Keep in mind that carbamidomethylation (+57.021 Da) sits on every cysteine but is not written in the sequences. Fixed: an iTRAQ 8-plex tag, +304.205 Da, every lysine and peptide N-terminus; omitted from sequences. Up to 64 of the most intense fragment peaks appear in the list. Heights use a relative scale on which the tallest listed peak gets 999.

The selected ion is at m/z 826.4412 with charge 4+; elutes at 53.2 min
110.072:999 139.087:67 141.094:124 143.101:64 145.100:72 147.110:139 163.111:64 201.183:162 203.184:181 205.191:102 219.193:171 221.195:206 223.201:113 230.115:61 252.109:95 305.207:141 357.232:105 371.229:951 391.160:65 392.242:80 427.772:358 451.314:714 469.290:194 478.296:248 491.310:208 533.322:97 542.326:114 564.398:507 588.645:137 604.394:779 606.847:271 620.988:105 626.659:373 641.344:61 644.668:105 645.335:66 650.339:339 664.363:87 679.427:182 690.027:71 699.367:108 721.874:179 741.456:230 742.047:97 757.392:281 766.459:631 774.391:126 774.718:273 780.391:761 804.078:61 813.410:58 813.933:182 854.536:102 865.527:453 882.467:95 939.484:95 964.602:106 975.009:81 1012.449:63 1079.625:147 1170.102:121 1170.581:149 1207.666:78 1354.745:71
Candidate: SVLHLTQEN[Deamidated]DALHNAFQDVVSDIK (confidence 98%)
Mods: deamidation on N9 | Molecular formula: C131[13C]14H232N38[15N]2O47 | Monoisotopic mass: 3301.7404 Da | Matched intensity: 78% | Bonds covered: 23 of 23 | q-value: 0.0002 | Neutral mass: 3301.736 Da | Stretches of unproven order: none
Identified fragments:
- 110.07: imm(H)
- 230.12: internal-TQ
- 252.11: internal-HN
- 371.23: b4^2
- 391.16: internal-FQD
- 392.24: b1
- 427.77: b5^2
- 451.31: y1
- 469.29: b6-18^2
- 478.30: b6^2
- 491.31: b2
- 533.32: b7-18^2
- 542.33: b7^2
- 564.40: y2
- 588.65: b13^3
- 604.39: b3
- 606.85: b8^2
- 626.66: b14^3
- 650.34: b15^3
- 664.36: b9^2
- 679.43: y3
- 699.37: b16^3
- 721.87: b10^2
- 741.46: b4
- 742.05: b17^3
- 757.39: b11^2
- 766.46: y4
- 780.39: b18^3
- 813.41: b19^3
- 813.93: b12^2
- 854.54: b5
- 865.53: y5
- 882.47: b13^2
- 939.48: b14^2
- 964.60: y6
- 975.01: b15^2
- 1079.63: y7
- 1207.67: y8
- 1354.75: y9

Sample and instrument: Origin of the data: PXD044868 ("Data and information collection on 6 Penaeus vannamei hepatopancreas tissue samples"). Species sampled: Penaeus vannamei. Conditions of this sample: material: hepatopancreas; treatment: white spot syndrome virus infection; time: 12 h post infection. Cleavage enzyme: trypsin. Acquisition instrument: Q Exactive HF.